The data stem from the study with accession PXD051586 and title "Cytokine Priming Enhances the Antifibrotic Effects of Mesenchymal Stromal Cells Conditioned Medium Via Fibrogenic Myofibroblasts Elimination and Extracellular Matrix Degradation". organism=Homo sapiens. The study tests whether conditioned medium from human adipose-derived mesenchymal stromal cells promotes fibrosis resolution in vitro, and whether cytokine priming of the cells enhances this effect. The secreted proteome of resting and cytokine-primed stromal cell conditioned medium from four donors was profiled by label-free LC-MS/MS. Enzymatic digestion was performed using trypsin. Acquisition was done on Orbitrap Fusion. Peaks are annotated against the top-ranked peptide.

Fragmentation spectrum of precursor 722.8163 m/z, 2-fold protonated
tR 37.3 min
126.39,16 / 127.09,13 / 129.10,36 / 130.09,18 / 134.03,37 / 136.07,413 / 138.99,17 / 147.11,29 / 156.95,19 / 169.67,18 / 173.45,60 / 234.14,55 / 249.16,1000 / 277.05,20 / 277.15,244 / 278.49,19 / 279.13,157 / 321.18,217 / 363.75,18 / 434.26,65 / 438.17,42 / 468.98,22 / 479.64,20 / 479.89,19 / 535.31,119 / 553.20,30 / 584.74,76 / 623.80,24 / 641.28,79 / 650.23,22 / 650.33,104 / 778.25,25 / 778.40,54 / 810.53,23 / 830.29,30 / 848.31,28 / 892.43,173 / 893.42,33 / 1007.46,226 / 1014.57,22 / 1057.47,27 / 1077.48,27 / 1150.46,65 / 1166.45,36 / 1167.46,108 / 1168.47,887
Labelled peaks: y1 (147.11); y2 (234.14); y3 (321.18); y4 (434.26); y5 (535.31); y6 (650.33); y7 (778.40); y8 (892.43); y9 (1007.46); y10 (1168.47); y10++ (584.74); y11++ (641.28); b2 (277.15); b3 (438.17); b4 (553.20); y1-H2O (129.10); y1-NH3 (130.09); y10-H2O (1150.46); a2 (249.16); internal-C[Carboxymethyl]D (277.05); immonium Y (136.07)
Match: YIC[Carboxymethyl]DNQDTISSK, 0.99
Chemical formula: C59H93N15O25S
Theoretical neutral mass: 1443.6188 Da
Precursor mass error: -0.5 ppm
Explained intensity: 82%
Cleavages seen: 11 of 11
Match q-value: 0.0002